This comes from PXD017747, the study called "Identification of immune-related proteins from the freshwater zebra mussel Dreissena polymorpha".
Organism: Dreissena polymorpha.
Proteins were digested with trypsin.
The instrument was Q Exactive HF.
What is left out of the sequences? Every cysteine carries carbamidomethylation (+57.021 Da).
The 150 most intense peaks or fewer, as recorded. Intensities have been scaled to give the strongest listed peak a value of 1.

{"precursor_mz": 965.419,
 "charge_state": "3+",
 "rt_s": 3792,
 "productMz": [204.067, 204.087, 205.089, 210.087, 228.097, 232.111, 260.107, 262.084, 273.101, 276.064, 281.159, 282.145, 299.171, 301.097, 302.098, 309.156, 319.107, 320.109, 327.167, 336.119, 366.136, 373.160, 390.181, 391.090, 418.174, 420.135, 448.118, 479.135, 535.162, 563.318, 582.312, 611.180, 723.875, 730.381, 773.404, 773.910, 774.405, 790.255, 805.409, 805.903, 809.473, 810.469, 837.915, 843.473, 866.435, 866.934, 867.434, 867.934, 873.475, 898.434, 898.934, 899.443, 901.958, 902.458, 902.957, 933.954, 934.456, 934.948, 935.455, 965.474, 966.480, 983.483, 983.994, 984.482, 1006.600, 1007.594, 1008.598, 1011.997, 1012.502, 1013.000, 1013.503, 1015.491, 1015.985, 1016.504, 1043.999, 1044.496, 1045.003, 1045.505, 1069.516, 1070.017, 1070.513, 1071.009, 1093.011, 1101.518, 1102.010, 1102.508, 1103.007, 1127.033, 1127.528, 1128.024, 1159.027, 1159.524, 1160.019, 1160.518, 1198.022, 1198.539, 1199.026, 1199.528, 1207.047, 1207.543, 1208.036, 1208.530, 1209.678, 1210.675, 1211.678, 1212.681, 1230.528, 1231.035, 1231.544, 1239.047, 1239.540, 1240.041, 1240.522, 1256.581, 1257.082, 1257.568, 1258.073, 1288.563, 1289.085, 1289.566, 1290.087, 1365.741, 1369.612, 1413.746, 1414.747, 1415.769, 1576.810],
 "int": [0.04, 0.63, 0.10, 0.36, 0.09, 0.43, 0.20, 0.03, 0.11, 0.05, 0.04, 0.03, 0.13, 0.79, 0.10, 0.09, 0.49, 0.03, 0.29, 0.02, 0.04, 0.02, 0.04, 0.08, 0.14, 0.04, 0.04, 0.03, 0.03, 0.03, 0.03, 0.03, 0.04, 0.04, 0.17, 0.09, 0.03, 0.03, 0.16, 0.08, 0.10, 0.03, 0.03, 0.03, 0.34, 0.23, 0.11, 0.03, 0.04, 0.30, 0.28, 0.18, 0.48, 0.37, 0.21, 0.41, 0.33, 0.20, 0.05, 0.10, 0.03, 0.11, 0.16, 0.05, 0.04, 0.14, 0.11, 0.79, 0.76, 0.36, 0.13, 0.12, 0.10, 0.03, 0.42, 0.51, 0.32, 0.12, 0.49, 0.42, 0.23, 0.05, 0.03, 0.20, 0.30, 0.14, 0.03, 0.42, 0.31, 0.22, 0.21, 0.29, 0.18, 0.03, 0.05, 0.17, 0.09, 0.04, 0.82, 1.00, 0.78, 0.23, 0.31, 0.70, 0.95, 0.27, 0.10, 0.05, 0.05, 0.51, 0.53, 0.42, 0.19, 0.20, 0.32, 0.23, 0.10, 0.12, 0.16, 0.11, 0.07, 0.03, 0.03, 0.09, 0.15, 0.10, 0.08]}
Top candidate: GTCVCDDGYAGEYCVASRPLPMM(ox)LR, 0.55; alternatively GTCVCDDGYAGEYCVASRPLPM(ox)MLR, 0.45
The peaks do not settle the modification site.
Precursor neutral mass: 2893.235 Da
Annotated peaks for the first candidate:
b3-H2O+: 301.10
b3-H2O+ isotope: 302.10
b3+: 319.11
b3+ isotope: 320.11
internal-DGY: 336.12
a4+: 390.18
internal-CDD: 391.09
b4+: 418.17
internal-CVC: 420.14
internal-CDDG: 448.12
internal-CVCD: 535.16
y12++: 723.88
y13-CH4SO++: 773.40
y13-CH4SO++ isotope: 773.91
y13-CH4SO++ 2nd isotope: 774.41
b7-H2O+: 790.26
y13++: 805.41
y7-CH4SO+: 809.47
y7-CH4SO+ isotope: 810.47
y15-CH4SO++: 866.44
y15-CH4SO++ isotope: 866.93
y15-CH4SO++ 2nd isotope: 867.43
y15-CH4SO++ 3rd isotope: 867.93
y7+: 873.48
y15++: 898.43
y15++ isotope: 898.93
y15++ 2nd isotope: 899.44
y16-CH4SO++: 901.96
y16-CH4SO++ isotope: 902.46
y16-CH4SO++ 2nd isotope: 902.96
y16++: 933.95
y16++ isotope: 934.46
y18-CH4SO++: 1012.00
y18-CH4SO++ isotope: 1012.50
y18-CH4SO++ 2nd isotope: 1013.00
y18-CH4SO++ 3rd isotope: 1013.50
y17++: 1015.49
y17++ isotope: 1015.99
y18++: 1044.00
y18++ isotope: 1044.50
y18++ 2nd isotope: 1045.00
y18++ 3rd isotope: 1045.51
y19-CH4SO++: 1069.52
y19-CH4SO++ isotope: 1070.02
y19-CH4SO++ 2nd isotope: 1070.51
y19-CH4SO++ 3rd isotope: 1071.01
y19-NH3++: 1093.01
y19++: 1101.52
y19++ isotope: 1102.01
y19++ 2nd isotope: 1102.51
y19++ 3rd isotope: 1103.01
y20-CH4SO++: 1127.03
y20-CH4SO++ isotope: 1127.53
y20-CH4SO++ 2nd isotope: 1128.02
y20++: 1159.03
y20++ isotope: 1159.52
y20++ 2nd isotope: 1160.02
y20++ 3rd isotope: 1160.52
y21-CH4SO++: 1207.05
y21-CH4SO++ isotope: 1207.54
y21-CH4SO++ 2nd isotope: 1208.04
y21-CH4SO++ 3rd isotope: 1208.53
b22++: 1230.53
b22++ isotope: 1231.04
b22++ 2nd isotope: 1231.54
y21++: 1239.05
y21++ isotope: 1239.54
y21++ 2nd isotope: 1240.04
y22-CH4SO++: 1256.58
y22-CH4SO++ isotope: 1257.08
y22++: 1288.56